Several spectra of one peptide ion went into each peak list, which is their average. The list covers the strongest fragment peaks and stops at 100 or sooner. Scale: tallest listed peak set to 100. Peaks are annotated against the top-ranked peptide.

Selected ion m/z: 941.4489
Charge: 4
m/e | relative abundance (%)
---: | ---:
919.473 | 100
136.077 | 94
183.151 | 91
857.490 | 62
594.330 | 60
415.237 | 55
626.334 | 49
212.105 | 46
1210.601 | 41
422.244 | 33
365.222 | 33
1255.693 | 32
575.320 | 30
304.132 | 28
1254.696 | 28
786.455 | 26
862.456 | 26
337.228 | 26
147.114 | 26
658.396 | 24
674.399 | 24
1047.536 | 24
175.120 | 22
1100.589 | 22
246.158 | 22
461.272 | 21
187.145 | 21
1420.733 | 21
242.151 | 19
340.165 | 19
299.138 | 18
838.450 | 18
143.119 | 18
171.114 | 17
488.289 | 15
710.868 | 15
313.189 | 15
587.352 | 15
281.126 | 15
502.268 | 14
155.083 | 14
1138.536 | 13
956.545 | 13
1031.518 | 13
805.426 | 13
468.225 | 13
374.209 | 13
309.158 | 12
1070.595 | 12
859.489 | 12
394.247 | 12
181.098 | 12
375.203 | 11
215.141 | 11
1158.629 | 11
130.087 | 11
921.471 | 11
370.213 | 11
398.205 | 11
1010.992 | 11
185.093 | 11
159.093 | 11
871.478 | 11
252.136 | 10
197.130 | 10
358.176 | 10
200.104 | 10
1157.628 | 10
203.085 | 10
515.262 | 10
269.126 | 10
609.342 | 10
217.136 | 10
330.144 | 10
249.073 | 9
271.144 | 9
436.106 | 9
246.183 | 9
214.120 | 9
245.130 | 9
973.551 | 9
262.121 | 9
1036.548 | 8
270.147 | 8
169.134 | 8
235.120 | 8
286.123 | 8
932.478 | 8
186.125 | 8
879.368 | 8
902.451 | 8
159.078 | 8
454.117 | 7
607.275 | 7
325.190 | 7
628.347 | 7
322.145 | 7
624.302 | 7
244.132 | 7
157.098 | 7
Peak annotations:
- y1, 147.114
- y2, 246.183
- y4, 461.272
- y5, 575.320
- y6, 674.399
- y7, 805.426
- y8, 862.456
- y9, 919.473
- y10, 1047.536
- y11, 1210.601
- y13, 1420.733
- y13 2+, 710.868
- b3, 200.104
- b5, 358.176
- b9, 879.368
- y1-NH3, 130.087
- y9-NH3, 902.451
- y10-H2O 2+, 515.262
- b5-H2O, 340.165
- b6-H2O, 468.225
- int. SFS-H2O, 304.132
- int. SFS, 322.145
- int. NSQ, 330.144
- int. PIY, 374.209
- int. PIYQ, 502.268
- immonium Y, 136.077
Potential peptides: {"GAAGTQYDDSN(deam)MGQNKVGLSFSLPIYQGGMVNSQVK": 0.45, "GAAGTQYDDSNMGQN(deam)KVGLSFSLPIYQGGMVNSQVK": 0.40}
The peaks do not settle the modification site.
Protein match: Outer membrane protein TolC (tolC, P02930)
Organism: Escherichia coli

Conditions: Taxonomy: Escherichia coli. The experiment used HCD for fragmentation.